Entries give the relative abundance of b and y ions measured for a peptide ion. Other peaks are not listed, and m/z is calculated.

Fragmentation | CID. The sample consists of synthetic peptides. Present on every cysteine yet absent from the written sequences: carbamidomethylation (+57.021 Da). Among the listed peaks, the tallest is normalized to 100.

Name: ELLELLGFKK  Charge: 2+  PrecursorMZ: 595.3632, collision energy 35
```
243.13,49 (b2)
275.21,12 (y2)
356.22,21 (b3)
417.76,6 (y7²⁺)
422.28,16 (y3)
474.30,77 (y8²⁺)
479.30,100 (y4)
485.26,13 (b4)
530.84,40 (y9²⁺)
598.34,5 (b5)
705.47,97 (y6)
711.43,11 (b6)
768.45,6 (b7)
834.51,95 (y7)
915.52,14 (b8)
947.59,79 (y8)
1043.61,10 (b9)
1060.68,1 (y9)
```

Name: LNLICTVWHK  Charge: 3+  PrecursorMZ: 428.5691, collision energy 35
```
147.11,1 (y1)
228.13,23 (b2)
341.22,6 (b3)
415.70,25 (y6²⁺)
470.25,7 (y3)
472.24,35 (y7²⁺)
528.79,100 (y8²⁺)
569.32,2 (y4)
585.81,49 (y9²⁺)
670.37,2 (y5)
830.40,2 (y6)
```

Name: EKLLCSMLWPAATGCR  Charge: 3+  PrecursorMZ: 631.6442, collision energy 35
```
258.14,3 (b2)
335.15,2 (y2)
366.68,100 (y7²⁺)
371.23,2 (b3)
392.17,15 (y3)
431.71,3 (b7²⁺)
459.72,24 (y8²⁺)
484.31,5 (b4)
488.25,5 (b8²⁺)
493.22,20 (y4)
516.26,8 (y9²⁺)
564.26,24 (y5)
581.29,53 (b9²⁺)
625.29,18 (y11²⁺)
635.29,3 (y6)
644.34,4 (b5)
665.34,11 (b11²⁺)
700.86,18 (b12²⁺)
705.31,3 (y12²⁺)
731.38,3 (b6)
732.35,81 (y7)
751.38,19 (b13²⁺)
761.85,3 (y13²⁺)
779.89,2 (b14²⁺)
818.39,3 (y14²⁺)
859.91,4 (b15²⁺)
862.42,4 (b7)
882.44,3 (y15²⁺)
918.43,8 (y8)
975.50,14 (b8)
1031.51,1 (y9)
1161.58,40 (b9)
1162.55,21 (y10)
```

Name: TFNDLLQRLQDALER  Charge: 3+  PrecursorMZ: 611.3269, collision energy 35
```
249.12,4 (b2)
417.25,1 (y3)
478.19,2 (b4)
488.28,4 (y4)
494.76,2 (b8²⁺)
500.78,6 (y8²⁺)
551.31,3 (b9²⁺)
564.81,9 (y9²⁺)
591.28,2 (b5)
603.31,3 (y5)
621.35,9 (y10²⁺)
672.85,2 (b11²⁺)
677.89,5 (y11²⁺)
704.36,2 (b6)
708.37,1 (b12²⁺)
731.37,5 (y6)
735.41,6 (y12²⁺)
792.43,100 (y13²⁺)
844.45,2 (y7)
865.96,2 (y14²⁺)
```

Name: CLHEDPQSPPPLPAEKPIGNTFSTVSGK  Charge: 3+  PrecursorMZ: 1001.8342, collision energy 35
```
390.23,1 (y4)
411.18,5 (b3)
491.28,2 (y5)
540.22,7 (b4)
578.31,2 (y6)
604.32,2 (y12²⁺)
655.25,34 (b5)
668.37,5 (y13²⁺)
686.32,2 (b12²⁺)
725.38,2 (y7)
734.85,2 (b13²⁺)
770.37,2 (b14²⁺)
816.93,26 (y16²⁺)
826.43,2 (y8)
834.89,2 (b15²⁺)
880.36,8 (b7)
898.94,2 (b16²⁺)
922.00,4 (y18²⁺)
940.47,3 (y9)
967.39,27 (b8)
970.53,16 (y19²⁺)
1019.05,47 (y20²⁺)
1062.57,8 (y21²⁺)
1064.45,5 (b9)
1089.54,1 (b20²⁺)
1110.58,2 (y11)
1126.60,2 (y22²⁺)
1161.50,2 (b10)
1175.13,100 (y23²⁺)
1207.63,47 (y12)
1232.64,16 (y24²⁺)
1257.11,1 (b23²⁺)
1258.55,2 (b11)
1297.16,11 (y25²⁺)
1307.63,1 (b24²⁺)
1335.73,4 (y13)
1357.17,3 (b25²⁺)
1365.69,6 (y26²⁺)
1371.64,20 (b12)
1400.68,2 (b26²⁺)
1429.19,2 (b27²⁺)
1464.77,2 (y14)
1539.73,1 (b14)
1632.86,7 (y16)
1668.77,2 (b15)
1843.00,1 (y18)
```

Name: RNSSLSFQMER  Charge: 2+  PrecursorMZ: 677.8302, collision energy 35
```
271.15,5 (b2)
304.16,5 (y2)
323.17,2 (b6²⁺)
358.18,6 (b3)
396.70,3 (b7²⁺)
399.18,3 (y6²⁺)
435.20,9 (y3)
445.22,6 (b4)
460.73,4 (b8²⁺)
499.24,2 (y8²⁺)
526.25,4 (b9²⁺)
542.76,3 (y9²⁺)
558.30,22 (b5)
563.26,11 (y4)
590.77,4 (b10²⁺)
599.78,4 (y10²⁺)
645.33,99 (b6)
710.33,12 (y5)
792.40,30 (b7)
797.36,27 (y6)
910.45,15 (y7)
920.46,64 (b8)
997.48,22 (y8)
1051.50,30 (b9)
1084.51,37 (y9)
1180.54,100 (b10)
1198.55,71 (y10)
```

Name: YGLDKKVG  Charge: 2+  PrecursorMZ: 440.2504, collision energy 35
```
175.11,7 (y2)
216.15,1 (y4²⁺)
221.09,19 (b2)
273.67,2 (y5²⁺)
289.15,4 (b5²⁺)
303.20,7 (y3)
330.21,25 (y6²⁺)
334.18,6 (b3)
353.20,5 (b6²⁺)
358.72,48 (y7²⁺)
402.73,100 (b7²⁺)
431.30,70 (y4)
449.20,13 (b4)
546.32,32 (y5)
577.30,8 (b5)
659.41,17 (y6)
705.39,20 (b6)
716.43,18 (y7)
```

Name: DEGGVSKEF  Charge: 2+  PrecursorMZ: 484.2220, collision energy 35
```
166.09,30 (y1)
245.08,52 (b2)
295.13,8 (y2)
302.10,10 (b3)
337.16,2 (b7²⁺)
359.12,16 (b4)
362.19,4 (y7²⁺)
401.68,15 (b8²⁺)
423.22,15 (y3)
426.71,3 (y8²⁺)
458.19,57 (b5)
510.26,100 (y4)
545.22,8 (b6)
609.32,16 (y5)
666.35,13 (y6)
673.32,18 (b7)
723.37,98 (y7)
802.36,68 (b8)
```

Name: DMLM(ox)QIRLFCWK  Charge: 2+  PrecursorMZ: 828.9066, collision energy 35
```
333.19,14 (y2)
493.22,21 (y3)
640.29,14 (y4)
649.33,14 (y9²⁺)
705.87,14 (y10²⁺)
748.34,7 (b6)
753.38,21 (y5)
771.39,100 (y11²⁺)
904.44,14 (b7)
909.48,36 (y6)
1017.52,14 (b8)
1022.56,14 (y7)
1150.62,14 (y8)
1164.59,36 (b9)
1324.62,29 (b10)
1510.70,21 (b11)
```

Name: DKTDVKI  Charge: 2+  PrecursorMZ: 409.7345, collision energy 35
```
132.10,8 (y1)
244.13,14 (b2)
260.20,10 (y2)
344.19,14 (b6²⁺)
345.18,5 (b3)
352.22,53 (y6²⁺)
359.27,100 (y3)
460.20,96 (b4)
474.29,7 (y4)
559.27,35 (b5)
575.34,45 (y5)
687.37,30 (b6)
```

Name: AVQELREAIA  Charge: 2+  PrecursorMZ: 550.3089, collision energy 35
```
203.14,3 (y2)
403.22,2 (y4)
449.24,32 (b8²⁺)
465.26,7 (y8²⁺)
505.79,100 (b9²⁺)
514.79,1 (y9²⁺)
541.30,3 (b5)
559.32,2 (y5)
672.40,1 (y6)
697.40,2 (b6)
801.45,2 (y7)
826.44,1 (b7)
897.48,28 (b8)
929.51,1 (y8)
```